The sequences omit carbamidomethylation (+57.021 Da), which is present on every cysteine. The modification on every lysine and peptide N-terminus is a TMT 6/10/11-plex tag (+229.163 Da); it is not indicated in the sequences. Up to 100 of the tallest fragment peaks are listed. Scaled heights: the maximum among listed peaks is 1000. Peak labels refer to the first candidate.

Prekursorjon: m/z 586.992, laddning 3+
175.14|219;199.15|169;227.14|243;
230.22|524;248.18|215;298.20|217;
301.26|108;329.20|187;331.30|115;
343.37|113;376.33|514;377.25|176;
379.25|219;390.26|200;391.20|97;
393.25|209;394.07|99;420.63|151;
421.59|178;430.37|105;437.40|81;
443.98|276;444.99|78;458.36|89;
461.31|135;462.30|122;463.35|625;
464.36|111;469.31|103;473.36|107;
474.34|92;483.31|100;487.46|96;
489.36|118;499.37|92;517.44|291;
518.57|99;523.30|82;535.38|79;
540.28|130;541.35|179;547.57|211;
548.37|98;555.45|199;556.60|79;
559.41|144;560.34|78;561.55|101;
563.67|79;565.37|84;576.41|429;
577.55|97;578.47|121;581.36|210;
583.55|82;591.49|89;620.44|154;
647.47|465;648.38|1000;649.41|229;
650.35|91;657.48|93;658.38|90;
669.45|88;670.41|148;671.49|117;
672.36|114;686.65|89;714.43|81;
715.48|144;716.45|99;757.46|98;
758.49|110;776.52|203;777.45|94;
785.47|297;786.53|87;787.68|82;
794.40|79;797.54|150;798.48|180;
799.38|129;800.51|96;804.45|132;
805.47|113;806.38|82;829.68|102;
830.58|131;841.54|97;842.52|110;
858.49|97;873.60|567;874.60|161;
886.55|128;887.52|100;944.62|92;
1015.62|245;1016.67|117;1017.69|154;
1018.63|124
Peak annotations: b1 (331.30); y1 (376.33); y1 iso1 (377.25); b4++ (393.25); y6++ (437.40); b5++ (443.98); y2 (463.35); y2 iso1 (464.36); a2 (489.36); b2-H2O (499.37); y3-NH3 (559.41); y3 (576.41); y3 iso1 (577.55); y4 (647.47); b3 (648.38); b3 iso1 (649.41); y5 (776.52); y5 iso1 (777.45); b4 (785.47); b4 iso1 (786.53); y6 (873.60); y6 iso1 (874.60); b5 (886.55)
Putative peptide: TWMHTPEALSK
Conf.: 0.99
Chemical formula: C74[13C]8H129N17[15N]2O21S | Monoisotopic mass: 1757.9540 Da | Share of listed intensity explained: 38% | Backbone bonds with an ion: 9 of 10 | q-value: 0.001 | Taxon: Homo sapiens | Neutral mass: 1757.954 Da | Order not shown by the fragments: W2-M3

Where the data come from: Sample species: Homo sapiens. The protease used was trypsin. Peptides were fragmented with HCD and the spectra were recorded on Orbitrap Fusion. Low-resolution MS/MS; allow 0.5 m/z on fragment masses.